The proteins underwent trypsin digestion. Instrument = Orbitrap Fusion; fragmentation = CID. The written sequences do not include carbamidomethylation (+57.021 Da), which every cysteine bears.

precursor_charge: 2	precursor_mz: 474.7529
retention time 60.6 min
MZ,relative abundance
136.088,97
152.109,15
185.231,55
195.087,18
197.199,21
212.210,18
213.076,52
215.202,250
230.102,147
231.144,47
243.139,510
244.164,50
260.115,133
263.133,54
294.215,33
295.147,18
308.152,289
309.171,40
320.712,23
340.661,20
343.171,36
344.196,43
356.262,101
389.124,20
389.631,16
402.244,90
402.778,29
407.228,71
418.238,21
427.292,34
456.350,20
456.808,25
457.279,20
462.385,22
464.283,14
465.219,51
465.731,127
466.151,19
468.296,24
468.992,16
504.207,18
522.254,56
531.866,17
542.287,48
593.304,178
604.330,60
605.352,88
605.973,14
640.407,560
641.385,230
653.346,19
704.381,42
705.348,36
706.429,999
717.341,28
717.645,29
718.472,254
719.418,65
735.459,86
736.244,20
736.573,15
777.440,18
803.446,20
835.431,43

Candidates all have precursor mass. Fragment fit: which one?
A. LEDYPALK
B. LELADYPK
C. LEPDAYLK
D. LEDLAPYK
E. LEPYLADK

The answer is LELADYPK, option B. Count of matched b and y ions: 2 for A, 8 for B, 2 for C, 4 for D and 2 for E.

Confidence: 0.99
Fragment assignments: {"243.139": "b2", "593.304": "y5", "407.228": "y3", "522.254": "y4", "244.164": "y2", "542.287": "b5", "835.431": "y7", "705.348": "b6"}